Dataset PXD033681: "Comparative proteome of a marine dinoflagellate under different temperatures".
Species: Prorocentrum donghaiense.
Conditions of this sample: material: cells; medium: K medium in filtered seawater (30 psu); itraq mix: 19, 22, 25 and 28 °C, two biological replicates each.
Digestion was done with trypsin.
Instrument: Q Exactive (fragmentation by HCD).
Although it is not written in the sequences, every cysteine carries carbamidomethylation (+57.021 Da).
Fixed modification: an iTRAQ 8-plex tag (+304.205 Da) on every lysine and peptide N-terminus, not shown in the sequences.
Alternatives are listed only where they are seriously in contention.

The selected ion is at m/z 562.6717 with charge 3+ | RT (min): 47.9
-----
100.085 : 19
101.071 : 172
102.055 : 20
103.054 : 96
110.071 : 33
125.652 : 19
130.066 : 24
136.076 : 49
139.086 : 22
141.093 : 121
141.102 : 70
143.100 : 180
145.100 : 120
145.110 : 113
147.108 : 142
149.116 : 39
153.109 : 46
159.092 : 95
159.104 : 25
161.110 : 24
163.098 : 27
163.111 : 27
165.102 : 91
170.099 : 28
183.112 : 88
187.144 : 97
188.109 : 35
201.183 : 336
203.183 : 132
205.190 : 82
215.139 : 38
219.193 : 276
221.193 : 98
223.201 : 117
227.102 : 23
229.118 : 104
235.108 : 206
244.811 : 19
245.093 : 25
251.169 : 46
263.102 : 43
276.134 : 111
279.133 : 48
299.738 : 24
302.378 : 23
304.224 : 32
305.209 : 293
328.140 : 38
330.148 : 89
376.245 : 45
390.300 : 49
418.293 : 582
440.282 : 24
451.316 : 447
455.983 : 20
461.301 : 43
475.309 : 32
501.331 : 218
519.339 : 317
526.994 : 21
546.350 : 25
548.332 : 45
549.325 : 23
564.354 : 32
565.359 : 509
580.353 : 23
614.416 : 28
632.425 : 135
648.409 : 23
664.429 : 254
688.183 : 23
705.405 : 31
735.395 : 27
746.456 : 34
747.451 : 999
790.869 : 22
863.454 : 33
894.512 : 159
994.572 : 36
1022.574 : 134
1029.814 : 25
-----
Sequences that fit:
* LTLDFQVNK - 0.99
Modifications: only the fixed ones
Chemical formula: C63[13C]14H128N18[15N]2O21
Precursor error: -2.4 ppm
Bond coverage: 8 of 8
Measured neutral mass: 1684.993 Da
Residues the ladder does not order: none
Peak labels: 451.316: y1 | 565.359: y2 | 664.429: y3 | 418.293: b1 | 519.339: b2 | 632.425: b3 | 747.451: b4 | 894.512: b5 | 1022.574: b6 | 548.332: y2-NH3 | 501.331: b2-H2O | 614.416: b3-H2O | 390.300: a1 | 187.144: internal TL-CO | 215.139: internal TL | 229.118: internal LD | 235.108: internal DF-CO | 263.102: internal DF | 276.134: internal FQ | 101.071: imm(Q) | 305.209: tag ion